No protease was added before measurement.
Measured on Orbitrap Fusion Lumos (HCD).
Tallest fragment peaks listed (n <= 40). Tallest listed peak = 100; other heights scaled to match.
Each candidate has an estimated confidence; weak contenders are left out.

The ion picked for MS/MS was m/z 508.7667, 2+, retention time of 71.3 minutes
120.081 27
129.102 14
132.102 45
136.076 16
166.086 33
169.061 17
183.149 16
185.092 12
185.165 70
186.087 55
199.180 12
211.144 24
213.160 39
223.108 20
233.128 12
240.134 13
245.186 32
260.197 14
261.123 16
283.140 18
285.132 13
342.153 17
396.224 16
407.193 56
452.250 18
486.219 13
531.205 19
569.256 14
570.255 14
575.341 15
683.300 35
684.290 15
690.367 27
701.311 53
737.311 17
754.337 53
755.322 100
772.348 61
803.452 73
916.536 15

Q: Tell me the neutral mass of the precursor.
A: The value is 1015.519 Da, the product of (m/z − 1.00728) and 2.

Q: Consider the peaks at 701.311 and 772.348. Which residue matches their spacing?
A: The interval measures 71.037 and matches alanine (A), residue mass 71.037.

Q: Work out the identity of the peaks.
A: y1 +L = 132.10; y2 +L = 245.19; b4 = 486.22; b6 +TN = 701.31; b7 +A = 772.35; b5-H2O = 569.26; b6-H2O = 683.30; b6-NH3 = 684.29; b7-H2O = 754.34; b7-NH3 = 755.32

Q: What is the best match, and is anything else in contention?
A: QLDETNALL (near certain)

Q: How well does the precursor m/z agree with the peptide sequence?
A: Compared with the calculated m/z (508.7666), the error amounts to +0.3 ppm.

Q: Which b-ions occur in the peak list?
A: b4, b6 and b7.